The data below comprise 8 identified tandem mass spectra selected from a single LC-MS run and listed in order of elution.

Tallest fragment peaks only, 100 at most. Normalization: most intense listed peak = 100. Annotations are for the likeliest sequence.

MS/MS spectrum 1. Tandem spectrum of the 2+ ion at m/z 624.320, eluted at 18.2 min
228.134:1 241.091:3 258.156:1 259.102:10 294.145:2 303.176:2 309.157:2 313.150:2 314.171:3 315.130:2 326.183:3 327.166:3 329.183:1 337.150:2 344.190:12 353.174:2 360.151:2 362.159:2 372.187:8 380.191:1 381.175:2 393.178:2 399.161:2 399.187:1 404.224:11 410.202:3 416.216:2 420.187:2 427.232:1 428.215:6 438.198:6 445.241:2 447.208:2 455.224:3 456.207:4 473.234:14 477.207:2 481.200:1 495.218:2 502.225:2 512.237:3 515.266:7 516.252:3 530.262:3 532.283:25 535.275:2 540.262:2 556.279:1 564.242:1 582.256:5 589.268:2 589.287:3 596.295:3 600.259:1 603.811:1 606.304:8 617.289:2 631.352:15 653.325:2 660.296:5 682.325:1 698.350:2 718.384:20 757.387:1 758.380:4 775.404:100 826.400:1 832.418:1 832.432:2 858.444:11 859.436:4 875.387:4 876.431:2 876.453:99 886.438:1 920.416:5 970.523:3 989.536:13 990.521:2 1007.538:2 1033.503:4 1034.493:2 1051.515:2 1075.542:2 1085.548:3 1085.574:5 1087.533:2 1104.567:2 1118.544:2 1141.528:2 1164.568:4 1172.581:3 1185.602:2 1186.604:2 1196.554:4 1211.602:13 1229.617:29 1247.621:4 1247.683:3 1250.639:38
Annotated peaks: 303.176 is y2, 404.224 is y3, 532.283 is y4, 631.352 is y5, 718.384 is y6, 775.404 is y7, 876.453 is y8, 989.536 is y9, 259.102 is b3, 372.187 is b4, 473.234 is b5, 617.289 is b7, 757.387 is y7-H2O, 758.380 is y7-NH3, 858.444 is y8-H2O, 1085.574 is y10-H2O, 241.091 is b3-H2O, 455.224 is b5-H2O, 456.207 is b5-NH3, 600.259 is b7-NH3, 698.350 is b8-H2O, 826.400 is b9-H2O, 344.190 is a4, 445.241 is a5, 228.134 is internal NL, 329.183 is internal NLT, 416.216 is internal SNLT
Top candidate: GSNLTGSVQTQR - near certain, 99%

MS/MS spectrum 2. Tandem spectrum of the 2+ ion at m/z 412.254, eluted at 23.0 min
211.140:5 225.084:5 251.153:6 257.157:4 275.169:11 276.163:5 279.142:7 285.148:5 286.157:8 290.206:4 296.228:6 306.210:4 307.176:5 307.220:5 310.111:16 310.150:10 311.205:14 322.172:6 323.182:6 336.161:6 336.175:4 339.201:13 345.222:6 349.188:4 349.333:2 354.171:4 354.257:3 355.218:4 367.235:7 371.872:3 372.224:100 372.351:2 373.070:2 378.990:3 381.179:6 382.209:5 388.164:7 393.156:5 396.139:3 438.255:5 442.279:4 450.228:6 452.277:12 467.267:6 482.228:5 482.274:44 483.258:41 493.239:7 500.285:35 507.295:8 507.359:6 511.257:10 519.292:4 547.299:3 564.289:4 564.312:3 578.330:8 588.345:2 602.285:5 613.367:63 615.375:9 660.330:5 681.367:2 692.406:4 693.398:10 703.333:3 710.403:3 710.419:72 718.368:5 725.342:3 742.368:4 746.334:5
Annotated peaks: 275.169 is y3, 372.224 is y4, 500.285 is y5, 613.367 is y6, 710.419 is y7, 211.140 is b2, 483.258 is y5-NH3, 693.398 is y7-NH3, 296.228 is a3, 339.201 is internal PLQ, 507.295 is internal PLQPA, 564.312 is internal PLQPAG
Top candidate: LPLQPAGK - near certain, 99%

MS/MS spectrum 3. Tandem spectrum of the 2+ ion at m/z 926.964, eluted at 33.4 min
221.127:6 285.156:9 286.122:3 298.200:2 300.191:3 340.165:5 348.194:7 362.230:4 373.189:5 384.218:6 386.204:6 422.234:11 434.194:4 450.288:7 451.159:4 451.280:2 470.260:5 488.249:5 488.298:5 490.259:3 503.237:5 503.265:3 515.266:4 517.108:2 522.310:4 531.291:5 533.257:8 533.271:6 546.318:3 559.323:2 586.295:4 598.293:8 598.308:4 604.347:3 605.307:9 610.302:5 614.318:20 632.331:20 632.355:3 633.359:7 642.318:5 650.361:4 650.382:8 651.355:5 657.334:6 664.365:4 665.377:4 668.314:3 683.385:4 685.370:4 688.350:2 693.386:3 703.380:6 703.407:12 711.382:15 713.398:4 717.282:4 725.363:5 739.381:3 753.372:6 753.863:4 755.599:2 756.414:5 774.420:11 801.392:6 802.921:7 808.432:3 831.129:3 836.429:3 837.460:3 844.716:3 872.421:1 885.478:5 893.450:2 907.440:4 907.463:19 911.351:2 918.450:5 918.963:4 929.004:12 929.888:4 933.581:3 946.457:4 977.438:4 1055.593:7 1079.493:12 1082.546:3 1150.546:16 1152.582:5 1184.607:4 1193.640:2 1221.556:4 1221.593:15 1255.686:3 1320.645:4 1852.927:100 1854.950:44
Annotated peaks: 450.288 is y3, 650.361 is y5, 836.429 is y7, 907.463 is y8, 1079.493 is y10, 1150.546 is y11, 1221.593 is y12, 1320.645 is y13, 753.372 is y15++, 348.194 is b3, 533.271 is b5, 632.331 is b6, 703.380 is b7, 774.420 is b8, 946.457 is b10, 632.355 is y5-H2O, 503.237 is y9-NH3++, 515.266 is b5-H2O, 614.318 is b6-H2O, 685.370 is b7-H2O, 756.414 is b8-H2O, 221.127 is a2, 604.347 is a6, 918.450 is precursor-NH3++, 1852.927 is precursor, 285.156 is internal VGQ
Top candidate: TFVGQVAAGDAADEAFRK - near certain, 99%

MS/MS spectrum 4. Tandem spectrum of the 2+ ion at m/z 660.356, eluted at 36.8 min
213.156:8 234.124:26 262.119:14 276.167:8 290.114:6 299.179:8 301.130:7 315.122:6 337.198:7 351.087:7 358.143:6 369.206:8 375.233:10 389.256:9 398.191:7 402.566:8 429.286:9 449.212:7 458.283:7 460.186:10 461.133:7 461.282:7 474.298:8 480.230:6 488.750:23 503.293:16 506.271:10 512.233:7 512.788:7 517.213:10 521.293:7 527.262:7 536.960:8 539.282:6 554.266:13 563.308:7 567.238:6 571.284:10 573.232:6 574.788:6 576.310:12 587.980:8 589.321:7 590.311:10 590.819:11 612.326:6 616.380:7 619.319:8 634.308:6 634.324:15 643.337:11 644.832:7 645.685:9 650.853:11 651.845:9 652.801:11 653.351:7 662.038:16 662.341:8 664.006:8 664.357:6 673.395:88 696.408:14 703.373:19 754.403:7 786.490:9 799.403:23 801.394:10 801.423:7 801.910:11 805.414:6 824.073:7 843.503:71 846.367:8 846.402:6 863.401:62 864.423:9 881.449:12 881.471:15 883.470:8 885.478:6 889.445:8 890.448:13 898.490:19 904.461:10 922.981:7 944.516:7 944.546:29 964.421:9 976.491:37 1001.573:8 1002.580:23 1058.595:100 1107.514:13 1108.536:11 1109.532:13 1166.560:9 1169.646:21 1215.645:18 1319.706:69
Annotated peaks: 276.167 is y2, 389.256 is y3, 503.293 is y4, 616.380 is y5, 673.395 is y6, 337.198 is y6++, 786.490 is y7, 843.503 is y8, 944.546 is y9, 1001.573 is y10, 1058.595 is y11, 262.119 is b2, 521.293 is y11-NH3++, 301.130 is b3-H2O, 460.186 is b5-NH3, 517.213 is b6-NH3, 799.403 is b9-H2O, 234.124 is a2, 651.845 is precursor-NH3++, 1319.706 is precursor
Top candidate: NFGGTGLGLNITR - near certain, 99%
Looks chimeric with: LVMLC[+57.0215]NDVSLR (2+), giving 375.233 is y3, 703.373 is y6, 863.401 is y7, 976.491 is y8

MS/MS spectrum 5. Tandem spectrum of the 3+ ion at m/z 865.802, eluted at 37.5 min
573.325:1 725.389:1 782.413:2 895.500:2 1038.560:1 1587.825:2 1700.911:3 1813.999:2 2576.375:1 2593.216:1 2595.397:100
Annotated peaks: 725.389 is y7, 782.413 is y8, 895.500 is y9, 573.325 is y11++, 1038.560 is b9, 1587.825 is b14, 1700.911 is b15, 1813.999 is b16, 2595.397 is precursor
Top candidate: LRPQSLDEVVGQQHLLGPEGPIGR - very likely, 90%

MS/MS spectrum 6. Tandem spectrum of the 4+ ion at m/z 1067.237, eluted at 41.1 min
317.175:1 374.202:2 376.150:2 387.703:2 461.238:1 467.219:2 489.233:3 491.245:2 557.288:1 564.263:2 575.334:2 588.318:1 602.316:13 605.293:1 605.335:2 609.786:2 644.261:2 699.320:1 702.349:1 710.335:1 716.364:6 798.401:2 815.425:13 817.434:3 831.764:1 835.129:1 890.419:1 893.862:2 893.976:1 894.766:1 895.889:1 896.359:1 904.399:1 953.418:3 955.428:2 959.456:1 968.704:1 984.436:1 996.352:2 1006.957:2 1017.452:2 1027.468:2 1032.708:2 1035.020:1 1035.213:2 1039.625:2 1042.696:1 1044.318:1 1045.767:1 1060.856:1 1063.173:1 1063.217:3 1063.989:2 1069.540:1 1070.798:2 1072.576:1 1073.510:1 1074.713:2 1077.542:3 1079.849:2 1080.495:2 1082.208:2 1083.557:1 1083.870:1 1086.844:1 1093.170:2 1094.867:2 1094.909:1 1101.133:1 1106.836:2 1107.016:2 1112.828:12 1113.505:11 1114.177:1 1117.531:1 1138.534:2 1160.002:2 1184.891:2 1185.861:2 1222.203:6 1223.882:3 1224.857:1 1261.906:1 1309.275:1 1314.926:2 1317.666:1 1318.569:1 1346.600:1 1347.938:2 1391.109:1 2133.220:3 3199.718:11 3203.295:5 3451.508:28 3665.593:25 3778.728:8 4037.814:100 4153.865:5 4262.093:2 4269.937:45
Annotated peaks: 467.219 is y3, 387.703 is y6++, 1117.531 is y9, 609.786 is y10++, 953.418 is y17++, 1080.495 is y29+++, 1112.828 is y30+++, 3451.508 is y31, 1222.203 is y33+++, 4037.814 is y36, 1346.600 is y36+++, 489.233 is b4, 602.316 is b5, 716.364 is b6, 815.425 is b7, 798.401 is b7-NH3, 984.436 is b18-H2O++, 461.238 is a4, 376.150 is internal DPY
Top candidate: LDPYLNVDPGTMSPYQHGEVFVTDDGAETDLDLGHYER - very likely, 90%

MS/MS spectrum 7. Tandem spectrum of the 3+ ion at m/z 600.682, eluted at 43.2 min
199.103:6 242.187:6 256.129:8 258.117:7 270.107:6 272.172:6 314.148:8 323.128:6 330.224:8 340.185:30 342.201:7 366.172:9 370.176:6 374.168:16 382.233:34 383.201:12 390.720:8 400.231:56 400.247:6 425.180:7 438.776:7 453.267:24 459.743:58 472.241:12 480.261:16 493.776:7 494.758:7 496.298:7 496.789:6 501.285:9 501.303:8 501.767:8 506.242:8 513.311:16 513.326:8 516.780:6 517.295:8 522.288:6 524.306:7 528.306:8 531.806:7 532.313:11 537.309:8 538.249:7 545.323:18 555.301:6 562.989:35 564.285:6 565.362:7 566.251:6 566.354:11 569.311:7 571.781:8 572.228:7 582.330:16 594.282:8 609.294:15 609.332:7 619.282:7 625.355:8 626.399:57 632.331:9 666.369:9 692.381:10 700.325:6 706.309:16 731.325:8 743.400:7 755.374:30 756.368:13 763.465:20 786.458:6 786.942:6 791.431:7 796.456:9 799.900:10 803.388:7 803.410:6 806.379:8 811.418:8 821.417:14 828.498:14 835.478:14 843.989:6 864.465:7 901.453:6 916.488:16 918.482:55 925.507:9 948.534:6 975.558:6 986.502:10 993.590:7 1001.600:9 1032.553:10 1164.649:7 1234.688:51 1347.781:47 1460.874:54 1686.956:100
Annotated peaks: 400.231 is y3, 513.311 is y4, 626.399 is y5, 763.465 is y6, 382.233 is y6++, 438.776 is y7++, 531.806 is y9++, 582.330 is y10++, 1234.688 is y11, 1347.781 is y12, 1460.874 is y13, 1686.956 is y15, 843.989 is y15++, 562.989 is y15+++, 340.185 is b3, 453.267 is b4, 566.354 is b5, 383.201 is y3-NH3, 609.332 is y11-NH3++, 786.458 is y14-H2O++, 786.942 is y14-NH3++, 835.478 is y15-NH3++, 524.306 is internal PELLA, 625.355 is internal PELLAT
Top candidate: LPELLATADIHLLPQR - near certain, 99%

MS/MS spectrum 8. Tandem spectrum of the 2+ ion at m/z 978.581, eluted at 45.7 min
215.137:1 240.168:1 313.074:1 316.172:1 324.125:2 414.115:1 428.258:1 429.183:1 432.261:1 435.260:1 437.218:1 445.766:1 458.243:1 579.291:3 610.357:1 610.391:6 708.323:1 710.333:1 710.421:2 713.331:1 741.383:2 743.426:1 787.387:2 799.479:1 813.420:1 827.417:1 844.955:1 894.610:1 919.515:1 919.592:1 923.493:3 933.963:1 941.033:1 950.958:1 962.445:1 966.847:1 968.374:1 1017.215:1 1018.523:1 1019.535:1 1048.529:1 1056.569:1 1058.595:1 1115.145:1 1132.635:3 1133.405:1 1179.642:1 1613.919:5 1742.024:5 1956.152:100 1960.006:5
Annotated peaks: 432.261 is y4, 1019.535 is y9, 1132.635 is y10, 1613.919 is y15, 1742.024 is y16, 215.137 is b2, 610.391 is b6, 919.592 is b9-H2O, 1956.152 is precursor
Top candidate: TLKPGITILTPFLETVGR - very likely, 90%

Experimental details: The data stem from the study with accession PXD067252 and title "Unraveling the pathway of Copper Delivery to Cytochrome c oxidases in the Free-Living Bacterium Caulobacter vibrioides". Sample source (organism): Caulobacter vibrioides NA1000. Recorded for this sample: strain: NA1000; material: whole cells. enzyme=trypsin. Data were collected on timsTOF Pro.